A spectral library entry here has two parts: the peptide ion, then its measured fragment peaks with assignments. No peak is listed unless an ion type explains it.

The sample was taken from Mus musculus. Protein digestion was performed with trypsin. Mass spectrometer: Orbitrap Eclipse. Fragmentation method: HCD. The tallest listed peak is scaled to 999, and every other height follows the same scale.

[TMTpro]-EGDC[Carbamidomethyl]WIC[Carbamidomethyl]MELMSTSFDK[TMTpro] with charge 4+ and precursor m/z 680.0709
- 120.081=457 = imm. F
- 159.092=999 = imm. W
- 207.113=113 = internal-SF-CO
- 215.139=53 = internal-EL-CO
- 235.108=58 = internal-SF
- 243.134=54 = internal-EL
- 261.090=181 = internal-ME
- 264.083=171 = internal-C[Carbamidomethyl]M-CO
- 274.123=113 = internal-IC[Carbamidomethyl]
- 292.079=295 = internal-C[Carbamidomethyl]M
- 305.215=169 = cleaved tag
- 374.174=68 = internal-MEL
- 421.121=485 = internal-C[Carbamidomethyl]ME
- 434.257=93 = b(1)
- 451.320=819 = y(1)
- 491.279=99 = b(2)
- 534.205=183 = internal-IC[Carbamidomethyl]ME
- 566.347=847 = y(2)
- 606.306=501 = b(3)
- 713.416=236 = y(3)
- 738.342=205 = a(4)
- 766.336=900 = b(4)
- 800.448=196 = y(4)
- 901.495=112 = y(5)
- 924.420=333 = a(5)
- 952.414=542 = b(5)
- 988.526=142 = y(6)
- 1037.506=64 = a(6)
- 1065.500=289 = b(6)
- 1119.566=55 = y(7)
- 1225.533=43 = b(7)
- 1226.528=49 = b(7)+i
Match probability: 99%

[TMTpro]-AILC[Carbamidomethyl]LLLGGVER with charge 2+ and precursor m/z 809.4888
- 158.093=115 = y(1)-NH3
- 175.119=735 = y(1)
- 287.136=150 = y(2)-NH3
- 304.162=95 = y(2)
- 305.215=214 = cleaved tag
- 348.257=317 = a(1)
- 376.252=999 = b(1)
- 387.207=678 = internal-ILC[Carbamidomethyl]
- 460.252=153 = y(4)
- 461.341=134 = a(2)
- 489.336=628 = b(2)
- 500.247=126 = y(5)-NH3
- 500.291=316 = internal-ILC[Carbamidomethyl]L
- 517.273=345 = y(5)
- 602.420=459 = b(3)
- 613.331=114 = y(6)-NH3
- 630.358=282 = y(6)
- 734.456=114 = a(4)
- 743.442=281 = y(7)
- 762.451=663 = b(4)
- 847.540=90 = a(5)
- 856.526=296 = y(8)
- 875.535=585 = b(5)
- 988.619=331 = b(6)
- 1016.557=486 = y(9)
- 1101.703=85 = b(7)
- 1129.641=704 = y(10)
- 1242.724=631 = y(11)
Match probability: 99%

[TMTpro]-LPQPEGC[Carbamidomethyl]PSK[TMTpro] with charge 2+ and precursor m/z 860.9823
- 198.124=23 = internal-PQ-CO
- 199.108=21 = internal-PE-CO
- 226.119=107 = internal-PQ
- 227.103=29 = internal-PE
- 284.124=31 = internal-PEG
- 305.215=300 = cleaved tag
- 390.304=418 = a(1)
- 418.299=999 = b(1)
- 444.155=91 = internal-PEGC[Carbamidomethyl]
- 451.320=129 = y(1)
- 452.214=22 = internal-PQPE
- 515.351=32 = b(2)
- 538.352=39 = y(2)
- 539.780=119 = y(7)^2
- 594.804=25 = y(8)-H2O^2
- 615.415=71 = a(3)
- 628.240=22 = internal-PEGC[Carbamidomethyl]PS
- 635.405=669 = y(3)
- 643.410=230 = b(3)
- 652.336=38 = y(9)^2
- 669.266=68 = internal-PQPEGC[Carbamidomethyl]
- 795.436=89 = y(4)
- 852.457=237 = y(5)
- 869.506=46 = b(5)
- 981.500=40 = y(6)
- 1058.564=25 = a(7)
- 1060.542=35 = y(7)-H2O
- 1078.552=816 = y(7)
- 1086.557=88 = b(7)
- 1188.599=22 = y(8)-H2O
- 1189.584=44 = y(8)-NH3
- 1206.611=25 = y(8)
- 1285.652=23 = y(9)-H2O
- 1286.640=31 = y(9)-NH3
- 1303.664=543 = y(9)
Match probability: 99%

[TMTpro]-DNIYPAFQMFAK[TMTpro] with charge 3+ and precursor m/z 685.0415
- 120.081=393 = imm. F
- 136.076=390 = imm. Y
- 141.102=122 = internal-PA-CO
- 169.097=268 = internal-PA
- 232.111=19 = internal-QM-CO
- 260.107=25 = internal-QM
- 261.124=23 = internal-YP
- 276.135=133 = internal-FQ
- 305.215=75 = cleaved tag
- 316.166=98 = internal-PAF
- 332.161=22 = internal-YPA
- 420.242=162 = b(1)
- 444.225=157 = internal-PAFQ
- 451.320=386 = y(1)
- 506.290=51 = a(2)
- 522.358=433 = y(2)
- 534.285=576 = b(2)
- 575.265=23 = internal-PAFQM
- 619.374=383 = a(3)
- 647.369=999 = b(3)
- 669.427=356 = y(3)
- 782.438=193 = a(4)
- 793.407=23 = b(4)-NH3
- 800.467=177 = y(4)
- 810.432=938 = b(4)
- 907.485=35 = b(5)
- 911.500=38 = y(5)-NH3
- 928.526=26 = y(5)
- 950.528=43 = a(6)
- 978.522=243 = b(6)
- 1097.594=22 = a(7)
- 1125.589=62 = b(7)
Match probability: 99%

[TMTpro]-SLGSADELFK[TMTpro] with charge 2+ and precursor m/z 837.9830
- 120.081=79 = imm. F
- 305.215=421 = cleaved tag
- 364.252=93 = a(1)
- 392.247=644 = b(1)
- 451.320=999 = y(1)
- 477.336=112 = a(2)
- 487.319=73 = b(2)-H2O
- 505.331=304 = b(2)
- 562.352=258 = b(3)
- 598.389=683 = y(2)
- 621.390=88 = a(4)
- 649.384=280 = b(4)
- 692.426=88 = a(5)
- 711.473=420 = y(3)
- 720.422=210 = b(5)
- 822.506=76 = y(4)-H2O
- 828.977=117 = prec-H2O^2
- 835.448=878 = b(6)
- 840.515=477 = y(4)
- 936.497=188 = a(7)
- 955.541=237 = y(5)
- 964.491=866 = b(7)
- 1026.580=162 = y(6)
- 1049.580=150 = a(8)
- 1059.563=52 = b(8)-H2O
- 1077.575=662 = b(8)
- 1113.611=152 = y(7)
- 1170.633=355 = y(8)
- 1196.649=150 = a(9)
- 1224.643=475 = b(9)
- 1283.717=221 = y(9)
Match probability: 99%